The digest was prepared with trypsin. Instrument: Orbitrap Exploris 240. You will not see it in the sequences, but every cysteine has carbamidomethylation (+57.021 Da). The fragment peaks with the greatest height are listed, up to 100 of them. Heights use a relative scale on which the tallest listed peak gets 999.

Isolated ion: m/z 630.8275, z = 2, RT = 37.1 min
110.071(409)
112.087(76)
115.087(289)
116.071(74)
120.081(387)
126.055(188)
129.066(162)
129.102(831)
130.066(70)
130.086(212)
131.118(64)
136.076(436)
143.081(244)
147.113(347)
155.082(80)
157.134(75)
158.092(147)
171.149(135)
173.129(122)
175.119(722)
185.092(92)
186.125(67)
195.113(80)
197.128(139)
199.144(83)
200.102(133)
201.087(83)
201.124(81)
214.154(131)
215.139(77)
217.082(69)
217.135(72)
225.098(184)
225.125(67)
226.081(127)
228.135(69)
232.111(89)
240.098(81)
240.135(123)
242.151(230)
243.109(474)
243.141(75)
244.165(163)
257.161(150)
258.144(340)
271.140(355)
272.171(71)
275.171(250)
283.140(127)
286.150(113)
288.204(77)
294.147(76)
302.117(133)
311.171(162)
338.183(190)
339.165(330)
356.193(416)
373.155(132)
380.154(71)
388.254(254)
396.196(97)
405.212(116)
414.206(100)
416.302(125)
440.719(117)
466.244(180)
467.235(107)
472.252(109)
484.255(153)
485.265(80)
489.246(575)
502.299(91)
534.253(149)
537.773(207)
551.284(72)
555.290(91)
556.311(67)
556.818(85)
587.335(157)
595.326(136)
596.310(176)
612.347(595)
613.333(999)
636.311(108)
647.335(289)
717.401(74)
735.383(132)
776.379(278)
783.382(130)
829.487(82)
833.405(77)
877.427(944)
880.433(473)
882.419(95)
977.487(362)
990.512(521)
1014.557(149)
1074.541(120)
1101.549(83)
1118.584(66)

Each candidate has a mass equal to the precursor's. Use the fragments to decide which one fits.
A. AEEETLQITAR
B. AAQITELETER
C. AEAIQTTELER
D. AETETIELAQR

Choice B (AAQITELETER). Matched b and y ion counts: 2 for A, 9 for B, 3 for C and 2 for D.

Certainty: 0.99
Ion assignments: 175.119: y(1) | 405.212: y(3) | 534.253: y(4) | 647.335: y(5) | 776.379: y(6) | 877.427: y(7) | 990.512: y(8) | 143.081: b(2) | 271.140: b(3) | 158.092: y(1)-NH3 | 286.150: y(2)-H2O | 1101.549: y(9)-NH3 | 596.310: b(6)-H2O | 115.087: a(2) | 112.087: R-NH3 immonium
Looks chimeric with: GKPPPSFSWTR, charge 2, m/z 630.33; its peaks: 186.125: b(2) | 783.382: y(6) | 880.433: y(7) | 977.487: y(8) | 1074.541: y(9)